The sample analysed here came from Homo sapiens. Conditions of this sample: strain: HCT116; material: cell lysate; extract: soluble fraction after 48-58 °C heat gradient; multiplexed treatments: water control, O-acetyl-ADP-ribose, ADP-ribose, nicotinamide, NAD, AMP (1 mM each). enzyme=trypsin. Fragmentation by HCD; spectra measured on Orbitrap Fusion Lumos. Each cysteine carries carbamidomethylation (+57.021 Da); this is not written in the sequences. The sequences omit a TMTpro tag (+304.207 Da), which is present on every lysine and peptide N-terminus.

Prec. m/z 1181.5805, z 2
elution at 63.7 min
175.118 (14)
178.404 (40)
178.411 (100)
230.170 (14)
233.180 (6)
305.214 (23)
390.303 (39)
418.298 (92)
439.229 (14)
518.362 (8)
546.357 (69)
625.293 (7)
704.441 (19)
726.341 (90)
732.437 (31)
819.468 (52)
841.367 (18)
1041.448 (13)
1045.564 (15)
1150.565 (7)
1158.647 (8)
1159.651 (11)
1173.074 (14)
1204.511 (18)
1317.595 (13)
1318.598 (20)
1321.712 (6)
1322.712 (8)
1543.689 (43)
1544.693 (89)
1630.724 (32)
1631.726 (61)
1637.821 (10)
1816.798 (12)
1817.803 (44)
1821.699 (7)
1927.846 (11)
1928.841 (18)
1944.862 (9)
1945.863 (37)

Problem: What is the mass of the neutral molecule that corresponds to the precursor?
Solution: With 1.00728 as the proton mass, (m/z − 1.00728) × 2 = 2361.146 Da.

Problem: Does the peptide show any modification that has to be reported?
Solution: No, nothing to report.

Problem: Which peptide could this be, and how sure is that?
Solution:
1. IQWSPEIYAEDTGEYTR | 99%

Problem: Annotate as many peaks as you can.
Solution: [(175.118, "y1"), (305.214, "cleaved tag"), (390.303, "a1"), (418.298, "b1"), (439.229, "y3"), (518.362, "a2"), (546.357, "b2"), (625.293, "y5"), (704.441, "a3"), (726.341, "y6"), (732.437, "b3"), (819.468, "b4"), (841.367, "y7"), (1041.448, "y9"), (1045.564, "b6"), (1158.647, "b7"), (1159.651, "b7 13C"), (1173.074, "precursor-NH3++"), (1204.511, "y10"), (1317.595, "y11"), (1318.598, "y11 13C"), (1321.712, "b8"), (1322.712, "b8 13C"), (1543.689, "y13"), (1630.724, "y14"), (1631.726, "y14 13C"), (1816.798, "y15"), (1927.846, "y16-NH3"), (1928.841, "y16-NH3 13C"), (1944.862, "y16")]